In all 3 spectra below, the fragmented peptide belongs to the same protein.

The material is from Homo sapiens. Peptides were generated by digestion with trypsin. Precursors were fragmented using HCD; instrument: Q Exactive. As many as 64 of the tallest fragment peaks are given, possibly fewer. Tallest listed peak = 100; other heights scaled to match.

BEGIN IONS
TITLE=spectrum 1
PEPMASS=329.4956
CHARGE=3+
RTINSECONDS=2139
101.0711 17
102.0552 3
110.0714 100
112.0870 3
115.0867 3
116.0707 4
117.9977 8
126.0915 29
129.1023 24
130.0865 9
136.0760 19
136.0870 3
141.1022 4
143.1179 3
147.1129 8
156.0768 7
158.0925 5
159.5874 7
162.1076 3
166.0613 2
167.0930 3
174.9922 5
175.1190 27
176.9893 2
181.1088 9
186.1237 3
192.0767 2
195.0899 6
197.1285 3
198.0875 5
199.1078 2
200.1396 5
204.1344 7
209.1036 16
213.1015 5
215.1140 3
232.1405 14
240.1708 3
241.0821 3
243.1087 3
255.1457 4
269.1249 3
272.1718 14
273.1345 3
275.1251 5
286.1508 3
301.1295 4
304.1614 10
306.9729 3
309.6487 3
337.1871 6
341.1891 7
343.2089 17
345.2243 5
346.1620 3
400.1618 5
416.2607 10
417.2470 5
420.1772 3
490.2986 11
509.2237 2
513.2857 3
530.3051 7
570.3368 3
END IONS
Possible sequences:
* HAHYHHGK 0.99
Marked peaks: [(110.0714, "imm H"), (129.1023, "y1-H2O"), (136.0760, "imm Y"), (209.1036, "b2"), (181.1088, "a2"), (130.0865, "y1-NH3"), (147.1129, "y1"), (341.1891, "y3"), (204.1344, "y2"), (186.1237, "y2-H2O"), (346.1620, "b3"), (509.2237, "b4")]

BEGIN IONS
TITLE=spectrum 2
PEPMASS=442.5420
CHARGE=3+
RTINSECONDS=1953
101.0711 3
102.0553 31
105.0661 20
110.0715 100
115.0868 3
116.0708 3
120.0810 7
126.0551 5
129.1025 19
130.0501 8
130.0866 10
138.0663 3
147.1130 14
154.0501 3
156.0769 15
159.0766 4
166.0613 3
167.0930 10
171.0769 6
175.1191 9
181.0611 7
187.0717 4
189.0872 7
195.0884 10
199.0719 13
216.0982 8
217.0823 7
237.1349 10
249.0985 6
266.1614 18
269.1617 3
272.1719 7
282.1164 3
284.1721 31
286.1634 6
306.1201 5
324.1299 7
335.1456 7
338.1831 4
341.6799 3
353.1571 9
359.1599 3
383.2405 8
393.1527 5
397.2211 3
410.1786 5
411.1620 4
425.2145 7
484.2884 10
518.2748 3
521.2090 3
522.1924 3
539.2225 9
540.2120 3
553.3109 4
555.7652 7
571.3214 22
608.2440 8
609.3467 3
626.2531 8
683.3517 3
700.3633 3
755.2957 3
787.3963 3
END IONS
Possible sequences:
* SQHGESESTVHK 0.99
Marked peaks: [(110.0715, "imm H"), (102.0553, "imm E"), (284.1721, "y2"), (571.3214, "y5"), (129.1025, "y1-H2O"), (266.1614, "y2-H2O"), (147.1130, "y1"), (199.0719, "b2-NH3"), (484.2884, "y4"), (167.0930, "internal-HG-CO"), (195.0884, "internal-HG"), (130.0866, "y1-NH3"), (237.1349, "internal-VH"), (353.1571, "b3"), (539.2225, "b5"), (608.2440, "b6-H2O"), (216.0982, "b2"), (626.2531, "b6"), (383.2405, "y3"), (189.0872, "internal-ST"), (217.0823, "internal-ES"), (324.1299, "internal-HGE"), (555.7652, "y10 2+"), (425.2145, "internal-STVH"), (335.1456, "b3-H2O"), (171.0769, "internal-ST-H2O"), (286.1634, "y5 2+"), (393.1527, "b4-NH3"), (306.1201, "internal-HGE-H2O"), (410.1786, "b4"), (159.0766, "internal-GE-CO"), (411.1620, "internal-HGES"), (187.0717, "internal-GE"), (338.1831, "internal-TVH"), (553.3109, "y5-H2O"), (522.1924, "b5-NH3"), (700.3633, "y6"), (755.2957, "b7"), (341.6799, "y6-H2O 2+"), (521.2090, "b5-H2O"), (787.3963, "y7"), (101.0711, "imm Q")]

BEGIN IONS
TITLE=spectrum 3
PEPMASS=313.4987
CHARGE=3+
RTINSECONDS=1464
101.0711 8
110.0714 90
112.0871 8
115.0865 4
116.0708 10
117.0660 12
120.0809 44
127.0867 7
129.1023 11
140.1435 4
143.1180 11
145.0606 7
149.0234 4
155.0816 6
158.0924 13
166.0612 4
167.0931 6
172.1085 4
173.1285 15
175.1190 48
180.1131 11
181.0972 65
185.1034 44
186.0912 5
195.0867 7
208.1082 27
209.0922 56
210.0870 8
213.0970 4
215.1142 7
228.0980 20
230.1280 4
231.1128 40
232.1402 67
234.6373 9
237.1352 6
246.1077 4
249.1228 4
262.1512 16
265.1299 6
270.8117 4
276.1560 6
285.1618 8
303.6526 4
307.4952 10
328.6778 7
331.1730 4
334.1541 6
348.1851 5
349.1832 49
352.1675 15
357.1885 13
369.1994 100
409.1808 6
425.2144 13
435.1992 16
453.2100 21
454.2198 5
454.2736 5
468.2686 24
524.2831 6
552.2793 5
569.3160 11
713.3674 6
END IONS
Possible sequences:
* QPGSTVHGR 0.99
Marked peaks: [(369.1994, "y3"), (110.0714, "imm H"), (232.1402, "y2"), (209.0922, "b2-NH3"), (175.1190, "y1"), (185.1034, "y3 2+"), (208.1082, "b2-H2O"), (468.2686, "y4"), (453.2100, "b5-H2O"), (228.0980, "internal-GST-H2O"), (425.2144, "internal-STVH"), (357.1885, "y7 2+"), (158.0924, "y1-NH3"), (117.0660, "internal-GS-CO"), (569.3160, "y5"), (307.4952, "precursor-H2O 3+"), (234.6373, "y4 2+"), (112.0871, "imm R-NH3"), (285.1618, "y5 2+"), (101.0711, "a1"), (127.0867, "internal-PG-CO"), (145.0606, "internal-GS"), (195.0867, "internal-HG"), (328.6778, "y6 2+"), (215.1142, "y2-NH3"), (265.1299, "b3-H2O"), (713.3674, "y7"), (237.1352, "internal-VH"), (155.0816, "internal-PG"), (167.0931, "internal-HG-CO"), (276.1560, "y5-H2O 2+"), (552.2793, "b6-H2O"), (348.1851, "y7-H2O 2+"), (270.8117, "y8 3+"), (246.1077, "internal-GST")]

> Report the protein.
Filaggrin-2 (FLG2, Q5D862).